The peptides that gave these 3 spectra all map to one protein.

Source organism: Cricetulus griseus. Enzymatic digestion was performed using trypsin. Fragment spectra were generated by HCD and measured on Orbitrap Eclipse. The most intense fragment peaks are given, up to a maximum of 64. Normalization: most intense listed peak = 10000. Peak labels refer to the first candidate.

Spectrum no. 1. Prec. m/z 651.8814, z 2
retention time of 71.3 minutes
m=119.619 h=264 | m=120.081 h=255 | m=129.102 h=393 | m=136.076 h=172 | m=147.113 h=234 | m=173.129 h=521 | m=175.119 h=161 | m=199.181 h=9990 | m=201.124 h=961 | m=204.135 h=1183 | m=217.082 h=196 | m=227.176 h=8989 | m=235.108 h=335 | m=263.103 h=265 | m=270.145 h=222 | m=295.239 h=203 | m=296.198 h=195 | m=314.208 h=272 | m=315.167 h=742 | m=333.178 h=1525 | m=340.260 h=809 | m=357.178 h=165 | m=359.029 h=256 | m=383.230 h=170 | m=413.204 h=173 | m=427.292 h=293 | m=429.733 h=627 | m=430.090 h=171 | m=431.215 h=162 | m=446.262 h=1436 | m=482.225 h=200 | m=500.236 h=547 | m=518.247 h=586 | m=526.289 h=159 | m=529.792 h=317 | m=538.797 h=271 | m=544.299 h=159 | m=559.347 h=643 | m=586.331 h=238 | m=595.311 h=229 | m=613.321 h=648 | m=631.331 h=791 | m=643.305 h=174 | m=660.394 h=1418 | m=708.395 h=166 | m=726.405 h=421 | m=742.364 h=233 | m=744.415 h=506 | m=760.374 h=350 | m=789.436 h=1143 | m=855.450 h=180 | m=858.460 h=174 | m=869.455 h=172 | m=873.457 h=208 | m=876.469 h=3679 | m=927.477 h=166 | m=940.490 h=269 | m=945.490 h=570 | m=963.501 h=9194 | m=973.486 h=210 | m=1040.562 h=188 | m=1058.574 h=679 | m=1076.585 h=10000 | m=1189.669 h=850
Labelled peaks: 147.11 -> y1, 204.14 -> y2, 333.18 -> y3, 446.26 -> y4, 559.35 -> y5, 660.39 -> y6, 789.44 -> y7, 876.47 -> y8, 963.50 -> y9, 1076.59 -> y10, 538.80 -> y10²⁺, 1189.67 -> y11, 227.18 -> b2, 340.26 -> b3, 427.29 -> b4, 744.42 -> b7, 129.10 -> y1-H2O, 315.17 -> y3-H2O, 858.46 -> y8-H2O, 429.73 -> y8-H2O²⁺, 945.49 -> y9-H2O, 1058.57 -> y10-H2O, 529.79 -> y10-H2O²⁺, 586.33 -> y11-H2O²⁺, 726.41 -> b7-H2O, 199.18 -> a2, 173.13 -> internal LS-CO, 201.12 -> internal LS, 217.08 -> internal SE, 296.20 -> internal LLS-H2O, 314.21 -> internal LLS, 431.22 -> internal SETL
Suggested sequence: LLLSSETLIEGK
Conf.: 0.99

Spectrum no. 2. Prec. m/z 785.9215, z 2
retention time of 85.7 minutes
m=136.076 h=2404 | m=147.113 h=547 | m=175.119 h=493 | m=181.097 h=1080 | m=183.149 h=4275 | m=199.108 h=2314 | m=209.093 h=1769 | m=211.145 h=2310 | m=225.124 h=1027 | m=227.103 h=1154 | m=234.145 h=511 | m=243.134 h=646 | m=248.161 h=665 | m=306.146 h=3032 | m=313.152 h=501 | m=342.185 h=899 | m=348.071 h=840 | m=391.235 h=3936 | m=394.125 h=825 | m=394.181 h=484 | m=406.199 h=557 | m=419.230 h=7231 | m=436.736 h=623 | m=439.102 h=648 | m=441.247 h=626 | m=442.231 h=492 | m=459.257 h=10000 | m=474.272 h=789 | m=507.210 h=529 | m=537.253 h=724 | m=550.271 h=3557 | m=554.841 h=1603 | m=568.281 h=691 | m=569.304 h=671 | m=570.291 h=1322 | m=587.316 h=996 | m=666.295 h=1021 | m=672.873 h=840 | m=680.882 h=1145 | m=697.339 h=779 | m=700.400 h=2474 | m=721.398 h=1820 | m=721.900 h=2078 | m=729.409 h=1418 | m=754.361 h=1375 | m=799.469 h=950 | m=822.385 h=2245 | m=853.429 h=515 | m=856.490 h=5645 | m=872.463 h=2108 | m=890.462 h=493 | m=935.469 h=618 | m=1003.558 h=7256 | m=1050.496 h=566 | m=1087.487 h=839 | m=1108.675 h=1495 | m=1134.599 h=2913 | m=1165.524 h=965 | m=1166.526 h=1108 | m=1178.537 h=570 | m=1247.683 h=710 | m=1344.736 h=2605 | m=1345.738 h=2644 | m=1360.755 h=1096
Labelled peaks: 147.11 -> y1, 248.16 -> y2, 459.26 -> y4, 587.32 -> y5, 700.40 -> y6, 799.47 -> y7, 856.49 -> y8, 1003.56 -> y9, 1134.60 -> y10, 1247.68 -> y11, 1344.74 -> y12, 672.87 -> y12²⁺, 721.40 -> y13²⁺, 227.10 -> b2, 568.28 -> b5, 441.25 -> y4-H2O, 442.23 -> y4-NH3, 569.30 -> y5-H2O, 570.29 -> y5-NH3, 391.24 -> y7-H2O²⁺, 209.09 -> b2-H2O, 306.15 -> b3-H2O, 419.23 -> b4-H2O, 550.27 -> b5-H2O, 697.34 -> b6-H2O, 754.36 -> b7-H2O, 853.43 -> b8-H2O, 199.11 -> a2, 183.15 -> internal PL-CO, 211.15 -> internal PL, 313.15 -> internal PNT, 342.19 -> internal PLM, 721.90 -> y13²⁺ iso1, 1345.74 -> y12 iso1
Suggested sequence: EPPLMFGVLQPNTK
Conf.: 0.99

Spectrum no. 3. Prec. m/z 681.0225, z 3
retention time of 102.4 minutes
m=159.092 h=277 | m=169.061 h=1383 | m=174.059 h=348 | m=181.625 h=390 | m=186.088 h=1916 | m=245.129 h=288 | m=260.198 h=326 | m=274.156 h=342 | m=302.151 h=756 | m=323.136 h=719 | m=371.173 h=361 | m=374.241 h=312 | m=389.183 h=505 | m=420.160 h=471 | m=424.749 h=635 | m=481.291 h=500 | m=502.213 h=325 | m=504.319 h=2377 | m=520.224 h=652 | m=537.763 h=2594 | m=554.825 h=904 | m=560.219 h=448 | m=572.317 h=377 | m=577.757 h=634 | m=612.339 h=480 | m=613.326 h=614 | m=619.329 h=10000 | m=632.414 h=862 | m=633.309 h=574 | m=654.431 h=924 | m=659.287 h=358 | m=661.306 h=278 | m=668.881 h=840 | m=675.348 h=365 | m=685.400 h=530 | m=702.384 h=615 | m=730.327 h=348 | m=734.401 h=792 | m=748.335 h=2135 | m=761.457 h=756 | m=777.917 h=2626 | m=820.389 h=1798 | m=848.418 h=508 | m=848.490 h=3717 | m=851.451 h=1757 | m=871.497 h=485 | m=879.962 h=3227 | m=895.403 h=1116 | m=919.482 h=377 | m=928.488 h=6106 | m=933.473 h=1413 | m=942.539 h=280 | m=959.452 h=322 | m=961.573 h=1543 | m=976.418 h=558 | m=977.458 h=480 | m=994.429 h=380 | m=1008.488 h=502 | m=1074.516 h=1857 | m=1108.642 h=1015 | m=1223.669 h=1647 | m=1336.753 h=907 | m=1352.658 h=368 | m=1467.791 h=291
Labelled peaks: 260.20 -> y2, 504.32 -> y4, 632.41 -> y5, 761.46 -> y6, 848.49 -> y7, 424.75 -> y7²⁺, 961.57 -> y8, 481.29 -> y8²⁺, 1108.64 -> y9, 554.83 -> y9²⁺, 1223.67 -> y10, 612.34 -> y10²⁺, 1336.75 -> y11, 668.88 -> y11²⁺, 1467.79 -> y12, 734.40 -> y12²⁺, 777.92 -> y13²⁺, 851.45 -> y14²⁺, 879.96 -> y15²⁺, 928.49 -> y16²⁺, 619.33 -> y16³⁺, 186.09 -> b2, 919.48 -> y16-H2O²⁺, 169.06 -> b2-NH3, 323.14 -> b4-NH3, 675.35 -> precursor-NH3³⁺, 245.13 -> internal PF, 302.15 -> internal PGF, 389.18 -> internal PGFS, 520.22 -> internal PGFSM, 633.31 -> internal PGFSML
Suggested sequence: ANPGFSMLDFLSEKPFIK
Conf.: 0.99
Further peaks fit a co-eluting peptide: FSWAQGTDTILADEMGLGK, charge 3, m/z 680.66; its peaks: 374.24 -> y4, 820.39 -> y8, 933.47 -> y9, 994.43 -> b9

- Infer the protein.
  Adipocyte plasma membrane-associated protein (Apmap, G3H6Z8).

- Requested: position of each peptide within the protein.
  EPPLMFGVLQPNTK (73-86), LLLSSETLIEGK (183-194), ANPGFSMLDFLSEKPFIK (324-341).

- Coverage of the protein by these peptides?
  11% of the protein: 44 of 415 residues.